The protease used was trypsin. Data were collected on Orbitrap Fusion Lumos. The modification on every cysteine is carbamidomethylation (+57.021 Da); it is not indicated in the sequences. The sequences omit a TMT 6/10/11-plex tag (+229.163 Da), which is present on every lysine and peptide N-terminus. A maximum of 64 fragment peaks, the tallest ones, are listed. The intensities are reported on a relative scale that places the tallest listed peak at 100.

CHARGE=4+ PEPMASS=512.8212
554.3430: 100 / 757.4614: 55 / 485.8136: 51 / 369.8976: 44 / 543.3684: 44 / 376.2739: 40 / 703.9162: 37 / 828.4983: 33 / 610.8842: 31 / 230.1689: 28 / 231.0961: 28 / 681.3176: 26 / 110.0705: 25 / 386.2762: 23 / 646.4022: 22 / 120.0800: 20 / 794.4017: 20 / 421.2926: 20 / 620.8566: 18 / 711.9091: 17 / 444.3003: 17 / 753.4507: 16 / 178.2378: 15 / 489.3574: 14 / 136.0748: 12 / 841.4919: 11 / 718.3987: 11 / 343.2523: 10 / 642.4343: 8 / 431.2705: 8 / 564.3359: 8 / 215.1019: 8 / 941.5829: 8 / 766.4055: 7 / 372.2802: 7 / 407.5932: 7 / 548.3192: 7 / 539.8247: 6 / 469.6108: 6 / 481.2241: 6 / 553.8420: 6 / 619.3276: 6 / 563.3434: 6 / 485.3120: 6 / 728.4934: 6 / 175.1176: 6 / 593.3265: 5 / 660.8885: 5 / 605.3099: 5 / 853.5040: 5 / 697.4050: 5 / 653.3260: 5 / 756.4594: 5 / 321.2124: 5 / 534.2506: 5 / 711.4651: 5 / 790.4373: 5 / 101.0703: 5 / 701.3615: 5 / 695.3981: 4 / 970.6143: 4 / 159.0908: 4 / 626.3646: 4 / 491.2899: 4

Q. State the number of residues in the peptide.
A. It contains 14 residues.

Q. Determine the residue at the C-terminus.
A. Lysine (K).

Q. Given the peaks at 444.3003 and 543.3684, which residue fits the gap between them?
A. The step is 99.0681; valine (V) has residue mass 99.0684 and matches it.

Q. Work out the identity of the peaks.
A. 110.07 = imm H, 215.10 = internal-VD, 230.17 = cleaved tag, 343.25 = b1, 369.90 = y7+++, 376.27 = y1, 407.59 = y8+++, 421.29 = y5++, 431.27 = y9+++, 444.30 = b2, 469.61 = y10+++, 485.81 = y6++, 539.82 = b8++, 543.37 = b3, 554.34 = y7++, 610.88 = y8++, 642.43 = b4, 646.40 = y9++, 660.89 = b10++, 695.40 = y10-NH3++, 703.92 = y10++, 711.47 = y4-NH3, 728.49 = y4, 753.45 = y11++, 757.46 = b5, 828.50 = b6, 853.50 = y13++, 941.58 = b7, 970.61 = y6

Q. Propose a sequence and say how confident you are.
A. ITVVDALHEIPVRK
ID confidence: 99%
Could also be: nothing close